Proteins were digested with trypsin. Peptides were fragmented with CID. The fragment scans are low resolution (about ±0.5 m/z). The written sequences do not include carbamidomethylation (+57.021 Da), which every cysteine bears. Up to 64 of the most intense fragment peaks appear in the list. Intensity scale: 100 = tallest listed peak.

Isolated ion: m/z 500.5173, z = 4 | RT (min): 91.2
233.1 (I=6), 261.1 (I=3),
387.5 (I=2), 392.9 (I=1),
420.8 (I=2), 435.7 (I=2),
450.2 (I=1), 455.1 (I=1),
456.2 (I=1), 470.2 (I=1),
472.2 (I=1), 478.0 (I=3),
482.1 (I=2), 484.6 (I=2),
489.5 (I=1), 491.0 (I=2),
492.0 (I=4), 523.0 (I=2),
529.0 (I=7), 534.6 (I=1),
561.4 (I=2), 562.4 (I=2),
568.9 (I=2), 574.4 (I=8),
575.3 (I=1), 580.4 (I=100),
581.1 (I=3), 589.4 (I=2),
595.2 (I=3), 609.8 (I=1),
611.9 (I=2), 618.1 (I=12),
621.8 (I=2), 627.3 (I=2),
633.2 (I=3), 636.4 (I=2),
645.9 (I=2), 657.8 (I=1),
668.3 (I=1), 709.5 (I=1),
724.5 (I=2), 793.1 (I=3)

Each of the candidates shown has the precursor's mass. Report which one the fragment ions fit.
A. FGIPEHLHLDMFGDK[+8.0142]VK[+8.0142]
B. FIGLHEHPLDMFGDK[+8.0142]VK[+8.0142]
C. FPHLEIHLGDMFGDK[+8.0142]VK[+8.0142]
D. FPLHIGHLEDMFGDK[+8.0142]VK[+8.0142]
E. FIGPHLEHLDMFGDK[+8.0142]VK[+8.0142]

Candidate E, FIGPHLEHLDMFGDK[+8.0142]VK[+8.0142].

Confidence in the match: 0.99
Matched peaks: 233.1 a2+ | 261.1 b2+ | 580.4 b10++ | 618.1 y16+++ | 645.9 b11++ | 724.5 y12++ | 793.1 y13++